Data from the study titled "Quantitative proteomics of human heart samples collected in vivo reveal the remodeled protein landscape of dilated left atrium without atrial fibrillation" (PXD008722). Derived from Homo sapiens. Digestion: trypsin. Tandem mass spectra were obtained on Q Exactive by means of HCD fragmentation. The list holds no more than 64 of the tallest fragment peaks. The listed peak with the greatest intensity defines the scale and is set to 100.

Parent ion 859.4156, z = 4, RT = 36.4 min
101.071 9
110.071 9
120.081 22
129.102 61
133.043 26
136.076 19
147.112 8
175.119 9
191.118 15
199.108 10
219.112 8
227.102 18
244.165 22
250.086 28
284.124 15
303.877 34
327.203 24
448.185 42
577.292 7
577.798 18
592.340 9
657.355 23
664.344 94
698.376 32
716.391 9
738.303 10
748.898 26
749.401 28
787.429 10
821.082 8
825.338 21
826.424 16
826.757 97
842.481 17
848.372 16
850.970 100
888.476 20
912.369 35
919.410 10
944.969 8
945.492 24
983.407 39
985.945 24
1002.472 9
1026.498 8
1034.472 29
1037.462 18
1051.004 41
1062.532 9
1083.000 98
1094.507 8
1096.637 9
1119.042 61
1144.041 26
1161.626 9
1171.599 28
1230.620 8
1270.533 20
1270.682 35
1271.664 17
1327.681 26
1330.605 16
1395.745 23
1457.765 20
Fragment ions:
175.119  y1 +R
738.303  y6
825.338  y7 +S
912.369  y8 +S
983.407  y9 +A
985.945  y17(2+)
1034.472  y18(2+) +P
1083.000  y19(2+) +P
716.391  b7
787.429  b8 +A
888.476  b9 +T
945.492  b10 +G
1171.599  b12 +PE
848.372  y8-CH4SO
919.410  y9-CH4SO
1002.472  y18-CH4SO(2+)
1051.004  y19-CH4SO(2+)
698.376  b7-H2O
577.292  b12-H2O(2+)
284.124  internal GPE
101.071  Q immonium
136.076  Y immonium
Proposed peptide: KTQASTVATGPEVPPPWKQEGYVASSSEAEM[Oxidation]R (prob. 0.90)
Molecular formula: C148H232N40O52S
Mass error: -3.7 ppm
Matched intensity: 32%
Bonds covered: 13 of 31
Precursor neutral mass: 3433.633 Da
Residues the ladder does not order: K1-V7, P11-E12, P16-V23, S27-M31